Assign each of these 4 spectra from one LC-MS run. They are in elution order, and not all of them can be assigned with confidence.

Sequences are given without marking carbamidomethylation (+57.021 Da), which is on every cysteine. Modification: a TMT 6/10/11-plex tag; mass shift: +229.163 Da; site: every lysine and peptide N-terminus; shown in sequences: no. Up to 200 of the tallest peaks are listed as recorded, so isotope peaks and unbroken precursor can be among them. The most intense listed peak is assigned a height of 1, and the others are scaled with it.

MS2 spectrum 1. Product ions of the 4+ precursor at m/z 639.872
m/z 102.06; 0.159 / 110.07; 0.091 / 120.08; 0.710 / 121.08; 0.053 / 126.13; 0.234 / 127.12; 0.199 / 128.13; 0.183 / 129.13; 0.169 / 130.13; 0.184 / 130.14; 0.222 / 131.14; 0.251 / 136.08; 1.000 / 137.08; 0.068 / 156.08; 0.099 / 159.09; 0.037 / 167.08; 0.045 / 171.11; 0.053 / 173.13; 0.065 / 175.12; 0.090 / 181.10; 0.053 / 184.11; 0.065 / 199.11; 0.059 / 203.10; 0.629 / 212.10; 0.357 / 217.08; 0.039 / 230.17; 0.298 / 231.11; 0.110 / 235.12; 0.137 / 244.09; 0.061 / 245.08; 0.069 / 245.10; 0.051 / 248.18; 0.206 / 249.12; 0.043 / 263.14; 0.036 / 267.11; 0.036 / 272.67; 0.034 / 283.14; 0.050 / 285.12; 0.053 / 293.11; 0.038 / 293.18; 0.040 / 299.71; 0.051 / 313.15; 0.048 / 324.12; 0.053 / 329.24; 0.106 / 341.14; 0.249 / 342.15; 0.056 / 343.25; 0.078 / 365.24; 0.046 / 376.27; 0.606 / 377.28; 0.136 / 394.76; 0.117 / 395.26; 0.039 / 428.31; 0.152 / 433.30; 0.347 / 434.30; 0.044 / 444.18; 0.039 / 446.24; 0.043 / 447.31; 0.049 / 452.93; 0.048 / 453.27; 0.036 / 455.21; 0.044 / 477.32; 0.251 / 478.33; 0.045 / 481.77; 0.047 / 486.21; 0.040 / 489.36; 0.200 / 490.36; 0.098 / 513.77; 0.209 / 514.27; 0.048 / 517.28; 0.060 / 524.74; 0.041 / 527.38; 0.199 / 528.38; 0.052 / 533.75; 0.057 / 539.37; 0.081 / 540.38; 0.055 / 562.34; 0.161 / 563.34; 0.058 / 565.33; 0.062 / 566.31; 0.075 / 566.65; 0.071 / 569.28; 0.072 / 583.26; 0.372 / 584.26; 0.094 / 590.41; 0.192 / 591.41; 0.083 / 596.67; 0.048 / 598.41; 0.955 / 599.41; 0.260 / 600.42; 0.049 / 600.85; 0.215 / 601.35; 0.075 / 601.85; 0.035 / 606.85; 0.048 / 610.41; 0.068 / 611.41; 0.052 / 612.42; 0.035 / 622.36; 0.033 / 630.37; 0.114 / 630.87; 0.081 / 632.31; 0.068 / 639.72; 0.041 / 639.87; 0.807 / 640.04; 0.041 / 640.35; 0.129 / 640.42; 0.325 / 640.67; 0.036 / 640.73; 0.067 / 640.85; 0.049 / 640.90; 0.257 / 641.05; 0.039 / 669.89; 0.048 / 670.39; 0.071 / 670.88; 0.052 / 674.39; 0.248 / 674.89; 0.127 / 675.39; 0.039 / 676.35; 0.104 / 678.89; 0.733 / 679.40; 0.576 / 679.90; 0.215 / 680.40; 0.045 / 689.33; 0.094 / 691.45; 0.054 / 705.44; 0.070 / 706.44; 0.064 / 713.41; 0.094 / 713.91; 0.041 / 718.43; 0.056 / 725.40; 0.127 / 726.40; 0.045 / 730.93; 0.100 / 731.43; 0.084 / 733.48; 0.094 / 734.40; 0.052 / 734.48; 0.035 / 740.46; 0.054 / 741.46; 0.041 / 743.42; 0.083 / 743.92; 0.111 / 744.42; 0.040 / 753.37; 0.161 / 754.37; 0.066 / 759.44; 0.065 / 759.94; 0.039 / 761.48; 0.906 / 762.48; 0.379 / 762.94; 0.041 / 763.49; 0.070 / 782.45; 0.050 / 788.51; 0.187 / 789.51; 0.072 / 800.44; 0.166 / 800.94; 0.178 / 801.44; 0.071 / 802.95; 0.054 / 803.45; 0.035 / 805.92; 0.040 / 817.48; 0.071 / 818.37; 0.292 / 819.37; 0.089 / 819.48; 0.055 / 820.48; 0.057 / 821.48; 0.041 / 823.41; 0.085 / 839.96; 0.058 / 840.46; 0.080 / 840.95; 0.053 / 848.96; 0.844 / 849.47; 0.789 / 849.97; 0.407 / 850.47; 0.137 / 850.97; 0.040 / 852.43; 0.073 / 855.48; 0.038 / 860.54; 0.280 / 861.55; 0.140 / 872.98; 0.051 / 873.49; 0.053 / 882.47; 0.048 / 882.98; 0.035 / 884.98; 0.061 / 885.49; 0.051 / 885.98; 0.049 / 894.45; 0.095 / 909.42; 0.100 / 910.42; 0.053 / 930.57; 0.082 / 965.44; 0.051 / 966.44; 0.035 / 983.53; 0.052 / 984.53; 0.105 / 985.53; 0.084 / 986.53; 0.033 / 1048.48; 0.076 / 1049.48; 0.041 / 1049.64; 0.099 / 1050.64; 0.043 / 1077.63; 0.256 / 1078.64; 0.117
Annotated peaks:
y1	376.27
y2	477.32
y3	590.41
y4	691.45
y5	788.51
y5²⁺	394.76
y8²⁺	630.37
y9²⁺	678.89
y9³⁺	452.93
y10²⁺	743.42
y11²⁺	800.44
y12²⁺	848.96
y12³⁺	566.31
b1	329.24
b2	428.31
b3	527.38
b4	598.41
b5	761.48
b6	860.54
b13²⁺	884.98
y9-H2O²⁺	669.89
y9-NH3²⁺	670.39
y10-H2O²⁺	734.40
y12-H2O²⁺	839.96
y12-NH3²⁺	840.46
a5	733.48
parent⁴⁺	639.87
VA internal	171.11
PT-H2O internal	181.10
PN-CO internal	184.11
PT internal	199.11
PN internal	212.10
NE internal	244.09
YV internal	263.14
PNE internal	341.14
PPRW[Dioxidation] internal	569.28
Imm-E	102.06
Imm-Y	136.08
Imm-W	159.09
tag ion	230.17
reporter ion	126.13
reporter ion	127.12
reporter ion	128.13
reporter ion	129.13
reporter ion	130.13
reporter ion	130.14
reporter ion	131.14
Imm-Y+i	137.08
PNE internal+i	342.15
y1+i	377.28
y5²⁺+i	395.26
y9³⁺+i	453.27
y2+i	478.33
b3+i	528.38
y12³⁺+i	566.65
y3+i	591.41
b4+i	599.41
b4+2i	600.42
y8²⁺+i	630.87
y9-NH3²⁺+i	670.88
y9²⁺+i	679.40
y9²⁺+2i	679.90
y9²⁺+3i	680.40
a5+i	734.48
y10²⁺+i	743.92
y10²⁺+2i	744.42
b5+i	762.48
b5+2i	763.49
y5+i	789.51
y11²⁺+i	800.94
y11²⁺+2i	801.44
y12-NH3²⁺+i	840.95
y12²⁺+i	849.47
y12²⁺+2i	849.97
y12²⁺+3i	850.47
b6+i	861.55
b13²⁺+i	885.49
b13²⁺+2i	885.98
Putative peptide: VVVAYVPNEPPRW[Dioxidation]PTLTK (85%) or something unlisted (15%)
Monoisotopic mass: 2555.4517 Da
Backbone bonds with an ion: 15 of 17
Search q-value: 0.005
Order not shown by the fragments: P11-W13

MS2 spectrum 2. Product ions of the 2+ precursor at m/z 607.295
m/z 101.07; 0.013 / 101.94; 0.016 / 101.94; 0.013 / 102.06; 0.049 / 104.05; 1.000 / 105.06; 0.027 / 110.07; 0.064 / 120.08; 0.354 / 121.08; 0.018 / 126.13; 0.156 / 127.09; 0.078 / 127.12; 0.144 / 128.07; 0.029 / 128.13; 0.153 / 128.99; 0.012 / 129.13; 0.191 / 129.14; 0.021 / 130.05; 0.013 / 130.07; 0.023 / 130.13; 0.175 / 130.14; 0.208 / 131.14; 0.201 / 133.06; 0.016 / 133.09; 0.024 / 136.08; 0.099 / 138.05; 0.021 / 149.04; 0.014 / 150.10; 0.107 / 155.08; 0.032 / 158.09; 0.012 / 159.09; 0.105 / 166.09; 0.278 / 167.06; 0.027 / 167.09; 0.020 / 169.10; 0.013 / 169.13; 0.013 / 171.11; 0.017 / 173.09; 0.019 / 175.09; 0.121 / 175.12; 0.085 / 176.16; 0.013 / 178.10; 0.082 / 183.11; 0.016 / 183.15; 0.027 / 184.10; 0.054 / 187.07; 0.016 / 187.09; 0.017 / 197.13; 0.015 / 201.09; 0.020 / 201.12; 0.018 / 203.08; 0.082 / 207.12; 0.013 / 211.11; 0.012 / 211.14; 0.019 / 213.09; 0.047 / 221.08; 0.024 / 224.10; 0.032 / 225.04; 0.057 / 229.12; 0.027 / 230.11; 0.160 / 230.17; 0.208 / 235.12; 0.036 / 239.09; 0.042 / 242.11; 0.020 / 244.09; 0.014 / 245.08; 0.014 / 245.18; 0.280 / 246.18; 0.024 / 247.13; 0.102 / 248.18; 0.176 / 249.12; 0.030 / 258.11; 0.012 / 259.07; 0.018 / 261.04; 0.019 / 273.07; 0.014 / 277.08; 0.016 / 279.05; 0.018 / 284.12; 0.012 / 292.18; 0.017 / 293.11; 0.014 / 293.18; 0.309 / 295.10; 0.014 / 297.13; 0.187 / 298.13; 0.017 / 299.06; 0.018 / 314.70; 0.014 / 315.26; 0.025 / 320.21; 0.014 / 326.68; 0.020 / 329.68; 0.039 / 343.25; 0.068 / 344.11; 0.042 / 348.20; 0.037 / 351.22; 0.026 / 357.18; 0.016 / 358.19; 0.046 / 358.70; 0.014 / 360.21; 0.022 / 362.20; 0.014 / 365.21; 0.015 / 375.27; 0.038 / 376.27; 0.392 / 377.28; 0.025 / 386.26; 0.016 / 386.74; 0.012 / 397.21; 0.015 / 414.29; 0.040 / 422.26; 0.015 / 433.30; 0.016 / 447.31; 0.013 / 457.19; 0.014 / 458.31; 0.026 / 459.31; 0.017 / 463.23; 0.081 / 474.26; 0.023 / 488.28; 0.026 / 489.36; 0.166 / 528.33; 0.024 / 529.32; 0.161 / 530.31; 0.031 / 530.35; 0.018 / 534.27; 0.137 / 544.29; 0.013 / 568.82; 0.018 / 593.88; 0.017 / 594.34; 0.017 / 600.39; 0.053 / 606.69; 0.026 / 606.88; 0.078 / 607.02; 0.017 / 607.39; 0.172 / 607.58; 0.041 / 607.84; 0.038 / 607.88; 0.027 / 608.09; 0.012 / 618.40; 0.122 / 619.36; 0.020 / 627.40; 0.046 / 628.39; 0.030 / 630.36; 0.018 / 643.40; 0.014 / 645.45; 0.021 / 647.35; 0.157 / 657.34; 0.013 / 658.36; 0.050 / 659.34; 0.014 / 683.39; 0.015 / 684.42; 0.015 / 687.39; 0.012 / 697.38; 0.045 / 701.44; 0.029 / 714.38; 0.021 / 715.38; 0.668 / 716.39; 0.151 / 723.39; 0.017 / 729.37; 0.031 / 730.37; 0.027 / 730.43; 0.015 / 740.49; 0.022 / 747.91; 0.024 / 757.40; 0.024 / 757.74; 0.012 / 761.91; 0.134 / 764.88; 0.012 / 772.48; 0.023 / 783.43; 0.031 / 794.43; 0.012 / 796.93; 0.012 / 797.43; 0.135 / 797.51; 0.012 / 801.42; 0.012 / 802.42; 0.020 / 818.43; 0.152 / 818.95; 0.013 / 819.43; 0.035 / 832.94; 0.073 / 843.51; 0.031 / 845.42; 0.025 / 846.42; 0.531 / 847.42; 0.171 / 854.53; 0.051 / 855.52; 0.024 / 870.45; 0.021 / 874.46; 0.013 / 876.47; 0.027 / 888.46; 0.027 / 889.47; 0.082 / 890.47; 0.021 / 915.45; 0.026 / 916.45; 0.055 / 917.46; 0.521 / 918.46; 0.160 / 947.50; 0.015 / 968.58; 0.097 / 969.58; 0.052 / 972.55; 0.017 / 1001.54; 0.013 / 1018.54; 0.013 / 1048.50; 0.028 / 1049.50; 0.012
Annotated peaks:
y1	166.09
y2	297.13
b1	343.25
b2	414.29
b3	529.32
b4	658.36
b5	715.38
b6	846.42
b7	917.46
b8	1048.50
a1	315.26
a4	630.36
a5	687.39
a6	818.43
a7	889.47
MA-CO internal	175.09
AD internal	187.07
MA internal	203.08
DE internal	245.08
Imm-E	102.06
Imm-M	104.05
Imm-F	120.08
tag ion	230.17
reporter ion	126.13
reporter ion	127.12
reporter ion	128.13
reporter ion	129.13
reporter ion	129.14
reporter ion	130.13
reporter ion	130.14
reporter ion	131.14
Imm-M+i	105.06
Imm-F+i	121.08
y1+i	167.09
y2+i	298.13
b5+i	716.39
a6+i	819.43
b6+i	847.42
a7+i	890.47
b7+i	918.46
b8+i	1049.50
Putative peptide: LADEGMAMF (99%)
Monoisotopic mass: 1212.5722 Da
Backbone bonds with an ion: 8 of 8
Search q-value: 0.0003
Cleavage: one end was not made by the enzyme
Order not shown by the fragments: none

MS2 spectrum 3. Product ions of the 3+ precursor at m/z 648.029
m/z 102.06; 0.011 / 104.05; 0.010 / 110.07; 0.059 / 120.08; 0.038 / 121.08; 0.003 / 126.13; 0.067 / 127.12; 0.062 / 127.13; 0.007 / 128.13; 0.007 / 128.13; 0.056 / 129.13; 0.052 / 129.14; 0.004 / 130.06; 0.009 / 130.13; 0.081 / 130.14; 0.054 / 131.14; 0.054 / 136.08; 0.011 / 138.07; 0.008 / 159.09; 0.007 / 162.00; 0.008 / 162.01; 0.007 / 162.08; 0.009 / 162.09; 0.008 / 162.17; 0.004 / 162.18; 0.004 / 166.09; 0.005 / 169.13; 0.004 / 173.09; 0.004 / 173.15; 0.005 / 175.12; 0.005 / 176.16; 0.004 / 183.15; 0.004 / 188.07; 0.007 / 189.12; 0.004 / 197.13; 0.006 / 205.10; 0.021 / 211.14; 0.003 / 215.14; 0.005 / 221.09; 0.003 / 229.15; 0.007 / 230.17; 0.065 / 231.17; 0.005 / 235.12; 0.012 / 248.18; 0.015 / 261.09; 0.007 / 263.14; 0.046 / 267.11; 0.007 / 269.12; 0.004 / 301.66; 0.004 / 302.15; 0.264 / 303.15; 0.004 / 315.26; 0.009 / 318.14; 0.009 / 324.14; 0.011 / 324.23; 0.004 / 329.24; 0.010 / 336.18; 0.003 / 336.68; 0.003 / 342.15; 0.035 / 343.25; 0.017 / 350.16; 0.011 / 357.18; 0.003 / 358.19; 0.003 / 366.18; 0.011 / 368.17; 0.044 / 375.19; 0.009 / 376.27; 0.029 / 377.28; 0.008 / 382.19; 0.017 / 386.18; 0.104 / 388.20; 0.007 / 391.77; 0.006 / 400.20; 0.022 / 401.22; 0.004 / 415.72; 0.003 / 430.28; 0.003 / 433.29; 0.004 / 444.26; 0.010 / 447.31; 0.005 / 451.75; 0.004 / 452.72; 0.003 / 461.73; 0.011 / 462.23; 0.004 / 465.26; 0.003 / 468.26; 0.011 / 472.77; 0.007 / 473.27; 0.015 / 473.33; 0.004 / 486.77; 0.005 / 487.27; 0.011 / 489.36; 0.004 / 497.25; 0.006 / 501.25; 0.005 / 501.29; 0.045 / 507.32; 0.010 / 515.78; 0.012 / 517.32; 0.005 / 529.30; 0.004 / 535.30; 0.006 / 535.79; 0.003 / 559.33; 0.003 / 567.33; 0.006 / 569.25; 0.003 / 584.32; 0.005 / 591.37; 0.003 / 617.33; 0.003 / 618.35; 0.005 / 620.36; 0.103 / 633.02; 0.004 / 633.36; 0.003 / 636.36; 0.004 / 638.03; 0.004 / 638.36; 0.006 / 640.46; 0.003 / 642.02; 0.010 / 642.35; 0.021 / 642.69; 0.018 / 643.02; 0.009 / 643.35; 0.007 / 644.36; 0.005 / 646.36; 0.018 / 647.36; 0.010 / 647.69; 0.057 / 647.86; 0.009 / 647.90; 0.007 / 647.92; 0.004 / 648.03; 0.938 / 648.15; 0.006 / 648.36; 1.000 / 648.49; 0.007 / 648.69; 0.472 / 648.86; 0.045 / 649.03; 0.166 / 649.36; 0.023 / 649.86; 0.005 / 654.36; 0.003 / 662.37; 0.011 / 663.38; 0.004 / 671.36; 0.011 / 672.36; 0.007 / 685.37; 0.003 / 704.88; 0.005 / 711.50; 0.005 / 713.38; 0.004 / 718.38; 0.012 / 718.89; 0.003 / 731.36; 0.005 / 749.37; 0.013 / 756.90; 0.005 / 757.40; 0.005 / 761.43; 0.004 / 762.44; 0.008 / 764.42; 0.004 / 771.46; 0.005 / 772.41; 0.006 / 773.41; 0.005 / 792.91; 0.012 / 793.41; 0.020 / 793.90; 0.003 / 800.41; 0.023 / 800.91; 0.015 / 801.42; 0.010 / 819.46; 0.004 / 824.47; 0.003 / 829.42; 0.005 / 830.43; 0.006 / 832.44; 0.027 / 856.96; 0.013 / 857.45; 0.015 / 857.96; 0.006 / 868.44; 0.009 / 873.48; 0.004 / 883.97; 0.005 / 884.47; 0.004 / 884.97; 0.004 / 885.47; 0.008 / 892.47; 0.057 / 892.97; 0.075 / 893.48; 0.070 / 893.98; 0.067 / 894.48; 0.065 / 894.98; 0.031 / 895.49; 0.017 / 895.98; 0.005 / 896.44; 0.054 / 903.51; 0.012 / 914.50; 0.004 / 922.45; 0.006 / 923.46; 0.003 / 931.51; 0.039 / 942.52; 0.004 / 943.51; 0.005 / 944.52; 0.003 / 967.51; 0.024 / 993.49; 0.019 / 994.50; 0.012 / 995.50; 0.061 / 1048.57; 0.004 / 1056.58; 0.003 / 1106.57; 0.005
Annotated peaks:
y1	376.27
y2	507.32
y5	885.47
y7²⁺	535.30
y10²⁺	713.38
y11²⁺	756.90
y12²⁺	800.41
b1	343.25
b2	430.28
b3	517.32
b4	646.36
b6	873.48
y5-NH3	868.44
a1	315.26
parent-H2O³⁺	642.02
parent-NH3³⁺	642.35
parent³⁺	648.03
Imm-E	102.06
Imm-M	104.05
tag ion	230.17
reporter ion	126.13
reporter ion	127.12
reporter ion	127.13
reporter ion	128.13
reporter ion	128.13
reporter ion	129.13
reporter ion	129.14
reporter ion	130.13
reporter ion	130.14
reporter ion	131.14
tag ion+i	231.17
y1+i	377.28
parent-NH3³⁺+i	642.69
parent-NH3³⁺+2i	643.02
parent-NH3³⁺+3i	643.35
b4+i	647.36
parent³⁺+i	648.36
parent³⁺+2i	648.69
parent³⁺+3i	649.03
y11²⁺+i	757.40
y12²⁺+i	800.91
y12²⁺+2i	801.42
Putative peptide: LSSELNAIVQEMK, carrying a sodium ion in place of a proton (+21.982 Da) at an undetermined site (35%) or something unlisted (65%)

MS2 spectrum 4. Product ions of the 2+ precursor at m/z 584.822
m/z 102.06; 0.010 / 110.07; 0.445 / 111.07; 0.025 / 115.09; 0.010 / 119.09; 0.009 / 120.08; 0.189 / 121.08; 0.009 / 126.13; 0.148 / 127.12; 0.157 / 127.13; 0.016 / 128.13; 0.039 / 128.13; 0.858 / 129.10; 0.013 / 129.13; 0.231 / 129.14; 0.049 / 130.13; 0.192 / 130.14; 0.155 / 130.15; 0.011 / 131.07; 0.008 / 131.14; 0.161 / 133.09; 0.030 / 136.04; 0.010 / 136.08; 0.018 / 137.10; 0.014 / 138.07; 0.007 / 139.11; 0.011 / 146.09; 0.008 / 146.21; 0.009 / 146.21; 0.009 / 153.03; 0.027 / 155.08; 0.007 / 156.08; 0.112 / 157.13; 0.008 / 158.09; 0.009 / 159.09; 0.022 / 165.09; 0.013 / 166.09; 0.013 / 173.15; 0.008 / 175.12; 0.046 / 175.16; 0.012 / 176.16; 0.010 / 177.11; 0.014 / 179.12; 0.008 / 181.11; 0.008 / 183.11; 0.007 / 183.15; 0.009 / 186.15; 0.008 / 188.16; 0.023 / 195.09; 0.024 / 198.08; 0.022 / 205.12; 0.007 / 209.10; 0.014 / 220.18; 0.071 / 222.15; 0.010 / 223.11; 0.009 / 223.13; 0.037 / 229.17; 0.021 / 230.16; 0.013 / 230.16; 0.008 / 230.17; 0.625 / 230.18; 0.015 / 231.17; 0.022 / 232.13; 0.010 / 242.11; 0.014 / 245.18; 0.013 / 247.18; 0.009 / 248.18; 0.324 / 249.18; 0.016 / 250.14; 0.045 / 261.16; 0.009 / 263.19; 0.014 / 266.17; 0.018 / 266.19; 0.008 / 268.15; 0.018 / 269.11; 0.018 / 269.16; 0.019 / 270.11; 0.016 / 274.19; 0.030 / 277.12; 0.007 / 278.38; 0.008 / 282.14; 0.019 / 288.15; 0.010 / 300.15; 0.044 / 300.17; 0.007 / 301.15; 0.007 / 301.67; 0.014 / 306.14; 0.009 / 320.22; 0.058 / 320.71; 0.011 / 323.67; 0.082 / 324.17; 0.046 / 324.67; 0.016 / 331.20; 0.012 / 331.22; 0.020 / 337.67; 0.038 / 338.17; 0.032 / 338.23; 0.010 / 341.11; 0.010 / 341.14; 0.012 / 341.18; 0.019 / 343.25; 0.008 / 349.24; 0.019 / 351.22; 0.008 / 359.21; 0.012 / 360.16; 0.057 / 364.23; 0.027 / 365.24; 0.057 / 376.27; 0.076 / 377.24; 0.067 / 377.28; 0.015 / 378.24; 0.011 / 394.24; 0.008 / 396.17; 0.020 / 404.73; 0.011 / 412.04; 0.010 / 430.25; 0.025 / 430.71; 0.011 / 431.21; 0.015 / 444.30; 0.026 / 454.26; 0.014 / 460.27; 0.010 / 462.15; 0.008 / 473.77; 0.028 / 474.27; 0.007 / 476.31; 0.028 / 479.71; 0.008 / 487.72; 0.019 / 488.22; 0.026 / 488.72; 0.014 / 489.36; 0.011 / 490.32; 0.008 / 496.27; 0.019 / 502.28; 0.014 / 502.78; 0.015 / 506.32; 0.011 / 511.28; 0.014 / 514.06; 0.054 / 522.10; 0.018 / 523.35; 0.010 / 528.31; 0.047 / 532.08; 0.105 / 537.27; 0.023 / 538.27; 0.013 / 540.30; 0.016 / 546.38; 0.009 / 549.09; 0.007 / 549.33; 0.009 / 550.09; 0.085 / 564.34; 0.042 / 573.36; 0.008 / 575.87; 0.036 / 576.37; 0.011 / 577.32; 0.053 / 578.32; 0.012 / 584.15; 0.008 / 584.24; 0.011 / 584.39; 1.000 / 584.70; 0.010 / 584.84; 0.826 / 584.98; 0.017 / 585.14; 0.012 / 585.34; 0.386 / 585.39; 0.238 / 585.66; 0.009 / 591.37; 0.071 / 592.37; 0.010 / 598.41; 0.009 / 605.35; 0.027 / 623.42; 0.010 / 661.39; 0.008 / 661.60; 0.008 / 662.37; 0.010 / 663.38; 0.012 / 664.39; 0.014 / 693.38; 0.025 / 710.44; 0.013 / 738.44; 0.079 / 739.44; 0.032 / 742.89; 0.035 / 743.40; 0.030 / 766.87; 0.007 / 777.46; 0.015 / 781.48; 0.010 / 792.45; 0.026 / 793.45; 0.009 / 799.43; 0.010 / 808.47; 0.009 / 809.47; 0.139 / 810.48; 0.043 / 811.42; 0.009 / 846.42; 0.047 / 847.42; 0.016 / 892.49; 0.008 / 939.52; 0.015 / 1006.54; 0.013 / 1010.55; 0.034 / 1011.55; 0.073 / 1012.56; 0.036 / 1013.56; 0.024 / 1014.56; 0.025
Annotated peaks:
y1	166.09
y2	223.11
y3	360.16
y4	431.21
b1	331.22
b2	444.30
b3	591.37
b4	738.44
b5	809.47
b6²⁺	473.77
b7²⁺	502.28
b3-H2O	573.36
a4	710.44
a5	781.48
Imm-H	110.07
Imm-F	120.08
tag ion	230.17
reporter ion	126.13
reporter ion	127.12
reporter ion	127.13
reporter ion	128.13
reporter ion	128.13
reporter ion	129.13
reporter ion	129.14
reporter ion	130.13
reporter ion	130.14
reporter ion	130.15
reporter ion	131.14
Imm-H+i	111.07
Imm-F+i	121.08
tag ion+i	231.17
b6²⁺+i	474.27
b7²⁺+i	502.78
b3+i	592.37
b4+i	739.44
b5+i	810.48
Putative peptide: TLFFAHGF (70%) or something unlisted (30%)

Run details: Taxon: Oceanidesulfovibrio marinus. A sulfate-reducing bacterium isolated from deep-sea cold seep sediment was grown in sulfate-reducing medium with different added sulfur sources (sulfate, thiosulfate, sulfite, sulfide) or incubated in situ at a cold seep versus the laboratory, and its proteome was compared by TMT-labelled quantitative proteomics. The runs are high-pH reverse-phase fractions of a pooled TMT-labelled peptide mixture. Experimental condition: run type: fraction series; strain: CS1; material: cells. The protease here was trypsin. Note that the data were acquired on Q Exactive Plus with HCD fragmentation.